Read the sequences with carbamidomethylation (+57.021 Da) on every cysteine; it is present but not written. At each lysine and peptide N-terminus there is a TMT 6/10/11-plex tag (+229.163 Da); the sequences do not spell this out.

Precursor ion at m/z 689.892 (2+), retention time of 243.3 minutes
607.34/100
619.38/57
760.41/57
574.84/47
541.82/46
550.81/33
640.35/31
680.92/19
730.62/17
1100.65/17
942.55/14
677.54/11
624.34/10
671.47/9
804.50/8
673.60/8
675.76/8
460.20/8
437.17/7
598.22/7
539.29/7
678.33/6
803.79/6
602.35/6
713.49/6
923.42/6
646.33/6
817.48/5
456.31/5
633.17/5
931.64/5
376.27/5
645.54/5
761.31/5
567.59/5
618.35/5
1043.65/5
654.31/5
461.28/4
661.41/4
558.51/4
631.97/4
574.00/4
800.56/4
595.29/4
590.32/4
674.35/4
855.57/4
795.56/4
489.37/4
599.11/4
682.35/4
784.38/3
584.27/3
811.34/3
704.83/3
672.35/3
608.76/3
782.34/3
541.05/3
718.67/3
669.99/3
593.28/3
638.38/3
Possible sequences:
#1 LLYPPETGLF (confidence 0.99)
Modifications: only the fixed ones
Elemental formula: C65[13C]4H104N11[15N]O17
Theoretical neutral mass: 1377.7747 Da
Intensity explained: 28%
Bonds covered: 5 of 9
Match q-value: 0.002
Protein match: Tyrosine-protein kinase CSK (Csk, P32577)
Protein's organism: Rattus norvegicus
Neutral mass: 1377.769 Da
Cleavage: one end was not made by the enzyme
Labelled peaks:
607.34/100 "?"
619.38/57 "b(3)"
760.41/57 "y(7)"
574.84/47 "?"
541.82/46 "?"
550.81/33 "?"
640.35/31 "?"
680.92/19 "p-H2O++"
730.62/17 "?"
1100.65/17 "b(8)"
942.55/14 "b(6)"
677.54/11 "?"
624.34/10 "?"
671.47/9 "?"
804.50/8 "?"
673.60/8 "?"
675.76/8 "?"
460.20/8 "?"
437.17/7 "y(4)"
598.22/7 "?"
539.29/7 "?"
678.33/6 "?"
803.79/6 "?"
602.35/6 "?"
713.49/6 "?"
923.42/6 "y(8)"
646.33/6 "?"
817.48/5 "?"
456.31/5 "b(2)"
633.17/5 "?"
931.64/5 "?"
376.27/5 "?"
645.54/5 "?"
761.31/5 "y(7) isotope"
567.59/5 "?"
618.35/5 "?"
1043.65/5 "b(7)"
654.31/5 "?"
461.28/4 "?"
661.41/4 "?"
558.51/4 "?"
631.97/4 "?"
574.00/4 "?"
800.56/4 "?"
595.29/4 "?"
590.32/4 "?"
674.35/4 "?"
855.57/4 "?"
795.56/4 "b(5)-H2O"
489.37/4 "?"
599.11/4 "?"
682.35/4 "?"
784.38/3 "?"
584.27/3 "?"
811.34/3 "?"
704.83/3 "?"
672.35/3 "?"
608.76/3 "?"
782.34/3 "?"
541.05/3 "?"
718.67/3 "?"
669.99/3 "?"
593.28/3 "?"
638.38/3 "?"

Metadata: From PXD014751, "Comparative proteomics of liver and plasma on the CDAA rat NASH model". Species sampled: Rattus norvegicus. Experimental condition: strain: Han Wistar (RjHan:WI); time: 12 weeks on diet; diet: CDAA and CSAA animals mixed in one TMT plex. Digestion enzyme: trypsin. Setup: Orbitrap Fusion Lumos, CID. Fragment tolerance: 0.5 m/z.